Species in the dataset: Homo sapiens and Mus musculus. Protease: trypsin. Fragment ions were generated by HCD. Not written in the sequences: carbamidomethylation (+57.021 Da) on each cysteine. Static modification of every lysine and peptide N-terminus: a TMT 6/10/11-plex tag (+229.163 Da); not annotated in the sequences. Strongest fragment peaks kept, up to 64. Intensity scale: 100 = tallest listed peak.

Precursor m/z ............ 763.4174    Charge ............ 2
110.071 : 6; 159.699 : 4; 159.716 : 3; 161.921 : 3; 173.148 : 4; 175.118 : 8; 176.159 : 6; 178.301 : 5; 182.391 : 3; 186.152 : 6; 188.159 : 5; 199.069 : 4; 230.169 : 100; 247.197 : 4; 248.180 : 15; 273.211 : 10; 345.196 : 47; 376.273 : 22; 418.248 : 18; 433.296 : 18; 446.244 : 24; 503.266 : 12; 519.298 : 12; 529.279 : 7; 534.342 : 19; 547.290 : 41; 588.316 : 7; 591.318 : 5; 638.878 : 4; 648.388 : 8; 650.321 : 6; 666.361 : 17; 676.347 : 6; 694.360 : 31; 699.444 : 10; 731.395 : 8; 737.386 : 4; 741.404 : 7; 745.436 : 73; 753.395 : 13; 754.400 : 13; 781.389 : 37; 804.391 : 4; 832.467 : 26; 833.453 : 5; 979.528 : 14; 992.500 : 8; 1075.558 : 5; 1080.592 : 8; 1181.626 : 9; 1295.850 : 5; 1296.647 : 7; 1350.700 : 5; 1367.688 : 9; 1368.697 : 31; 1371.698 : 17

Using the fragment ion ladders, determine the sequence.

Given a precursor m/z of 763.4174 and a charge of 2+, the neutral mass equals 1524.820 Da.

y ions, from the C-terminus, starting at water plus a proton (19.018):
y1 376.273: +357.255 = K(+229.16)
y2 433.296: +57.023 = G
y3 534.342: +101.046 = T
y4 648.388: +114.046 = N
y5 745.436: +97.048 = P
y6 832.467: +87.031 = S
y7 979.528: +147.061 = F
y8 1080.592: +101.064 = T
y9 1181.626: +101.034 = T
From the end of the y ladder to the whole peptide (MH+): 344.20 = D with the terminal +229.16

b series (read from the N-terminus; start 1.007, a proton):
b1 345.196: +344.189 = D with the terminal +229.16
b2 446.244: +101.048 = T
b3 547.290: +101.046 = T
b4 694.360: +147.070 = F
b5 781.389: +87.029 = S
b7 992.500: +211.111 = a mass that would fit N + P
Last b ion to whole peptide (MH+, less water): 515.32 = an unread stretch

We match the spectrum to DTTFSPNTGK, calculated mass 1524.819 Da.

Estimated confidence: 0.99
Peaks accounted for: whole tag at 230.169 | b1 at 345.196 | y1 at 376.273 | a2 at 418.248 | y2 at 433.296 | b2 at 446.244 | a3 at 519.298 | b3-H2O at 529.279 | y3 at 534.342 | b3 at 547.290 | y9²⁺ at 591.318 | y4 at 648.388 | a4 at 666.361 | b4-H2O at 676.347 | b4 at 694.360 | y5 at 745.436 | a5 at 753.395 | prec-H2O²⁺ at 754.400 | b5 at 781.389 | y6 at 832.467 | y7 at 979.528 | b7 at 992.500 | y8 at 1080.592 | y9 at 1181.626